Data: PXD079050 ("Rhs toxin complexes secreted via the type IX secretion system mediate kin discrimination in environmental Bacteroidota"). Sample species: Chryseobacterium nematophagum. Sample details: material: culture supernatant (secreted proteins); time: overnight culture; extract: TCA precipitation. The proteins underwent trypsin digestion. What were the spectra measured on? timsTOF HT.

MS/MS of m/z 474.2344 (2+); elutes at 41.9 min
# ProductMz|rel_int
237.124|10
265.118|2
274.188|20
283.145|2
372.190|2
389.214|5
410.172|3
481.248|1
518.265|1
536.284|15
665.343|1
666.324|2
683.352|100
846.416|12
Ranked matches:
#1 TYFFDVR (99%)
Mods: none
Formula: C46H62N10O12
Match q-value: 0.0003
Protein match: DUF3276 family protein (D1631_17570, A0A3M7TJG7)
Order taken from the database: V6-R7
Fragment assignments:
274.188: y2+
389.214: y3+
536.284: y4+
683.352: y5+
846.416: y6+
265.118: b2+
372.190: y3-NH3+
665.343: y5-H2O+
666.324: y5-NH3+
237.124: a2+
410.172: int FFD